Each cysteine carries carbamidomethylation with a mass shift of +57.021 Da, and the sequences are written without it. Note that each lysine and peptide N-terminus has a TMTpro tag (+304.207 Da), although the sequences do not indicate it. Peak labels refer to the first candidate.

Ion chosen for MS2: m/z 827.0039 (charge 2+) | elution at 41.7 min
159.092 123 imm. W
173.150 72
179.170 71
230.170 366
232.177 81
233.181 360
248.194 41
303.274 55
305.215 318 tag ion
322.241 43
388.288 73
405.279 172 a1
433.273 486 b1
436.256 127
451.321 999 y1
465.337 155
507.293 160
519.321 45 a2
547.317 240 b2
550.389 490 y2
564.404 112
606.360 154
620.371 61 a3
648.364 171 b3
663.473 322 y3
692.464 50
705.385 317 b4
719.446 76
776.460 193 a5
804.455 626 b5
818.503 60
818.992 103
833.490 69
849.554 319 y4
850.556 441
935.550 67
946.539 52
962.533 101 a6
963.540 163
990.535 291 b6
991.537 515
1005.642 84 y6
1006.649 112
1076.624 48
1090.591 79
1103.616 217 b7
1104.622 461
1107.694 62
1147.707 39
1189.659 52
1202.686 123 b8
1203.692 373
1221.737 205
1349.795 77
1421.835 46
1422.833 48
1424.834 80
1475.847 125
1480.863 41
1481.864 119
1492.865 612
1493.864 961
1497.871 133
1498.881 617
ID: QNTGVWLVK
Estimated confidence: firm
Modified residues: only the fixed ones | Chemical formula: C64[13C]14H127N15[15N]4O19 | Calculated monoisotopic mass: 1651.9907 Da | Mass error: +1.6 ppm | Share of listed intensity explained: 42% | Species: Homo sapiens | Observed mass: 1651.993 Da | Order not shown by the fragments: none

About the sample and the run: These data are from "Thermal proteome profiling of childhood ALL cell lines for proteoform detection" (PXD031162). The material is from Homo sapiens. Experimental condition: material: cells; health: childhood B cell precursor acute lymphoblastic leukemia; extract: soluble protein after heat treatment; fraction: 56. The enzyme used for digestion was trypsin. Precursors were fragmented using HCD; instrument: Q Exactive HF.